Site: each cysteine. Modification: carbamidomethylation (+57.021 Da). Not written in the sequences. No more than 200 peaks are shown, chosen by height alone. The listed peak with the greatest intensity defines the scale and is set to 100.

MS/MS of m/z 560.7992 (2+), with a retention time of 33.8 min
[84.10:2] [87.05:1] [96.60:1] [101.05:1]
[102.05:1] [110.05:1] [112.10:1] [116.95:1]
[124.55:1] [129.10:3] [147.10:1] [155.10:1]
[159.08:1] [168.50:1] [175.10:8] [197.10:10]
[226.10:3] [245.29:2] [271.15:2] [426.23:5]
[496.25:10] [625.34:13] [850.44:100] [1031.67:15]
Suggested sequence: NREKPHSPR
How sure: more likely than not
Competing matches: nothing close
Annotated peaks: 850.44 -> y7; 625.34 -> b5; 496.25 -> y4; 271.15 -> b2

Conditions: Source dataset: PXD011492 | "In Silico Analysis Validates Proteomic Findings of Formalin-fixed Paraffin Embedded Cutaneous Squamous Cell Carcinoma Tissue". Sample from Homo sapiens. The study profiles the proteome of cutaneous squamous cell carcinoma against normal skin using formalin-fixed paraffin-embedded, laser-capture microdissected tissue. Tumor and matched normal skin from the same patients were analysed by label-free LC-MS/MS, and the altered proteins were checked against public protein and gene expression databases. The sample: material: skin tissue, formalin-fixed paraffin-embedded, laser-capture microdissected; clinical group: cutaneous squamous cell carcinoma tumor. For digestion, trypsin was used. Run on LTQ Orbitrap.